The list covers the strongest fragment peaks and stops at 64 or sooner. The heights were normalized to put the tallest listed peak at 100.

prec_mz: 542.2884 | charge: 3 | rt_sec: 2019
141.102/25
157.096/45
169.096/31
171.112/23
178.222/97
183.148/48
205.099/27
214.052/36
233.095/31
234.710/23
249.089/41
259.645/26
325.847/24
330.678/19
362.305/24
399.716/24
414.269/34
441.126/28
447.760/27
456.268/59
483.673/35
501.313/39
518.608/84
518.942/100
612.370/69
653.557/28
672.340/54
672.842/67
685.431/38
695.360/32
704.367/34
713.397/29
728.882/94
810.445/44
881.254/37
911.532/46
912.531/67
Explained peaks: 518.94: y14+++ iso1, 728.88: y13++, 518.61: y14+++, 612.37: y6, 672.84: y12++ iso1, 672.34: y12++, 414.27: y4, 169.10: b2, 141.10: a2
Putative peptide: APLGWNMKDPTPVAK
Estimated confidence: highly likely, 90%
Modified residues: none
Molecular formula: C74H117N19O20S
Explained intensity: 35%

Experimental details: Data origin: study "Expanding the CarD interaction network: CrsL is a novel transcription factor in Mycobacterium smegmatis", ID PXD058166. The sample under study is from Mycolicibacterium smegmatis. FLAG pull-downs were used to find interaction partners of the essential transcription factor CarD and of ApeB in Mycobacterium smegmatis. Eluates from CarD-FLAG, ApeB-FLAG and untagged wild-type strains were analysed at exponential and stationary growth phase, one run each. Experimental condition: material: cells; genotype: CarD-FLAG; treatment: anhydrotetracycline induction; dose: 1 ng/mL anhydrotetracycline; time: stationary phase (24 h); medium: Middlebrook 7H9 with 0.2% glycerol and 0.05% Tween 80; extract: anti-FLAG immunoprecipitation eluate. The peptides come from proteins digested with trypsin. Instrument used: Orbitrap Fusion Lumos. Fragmentation used: HCD.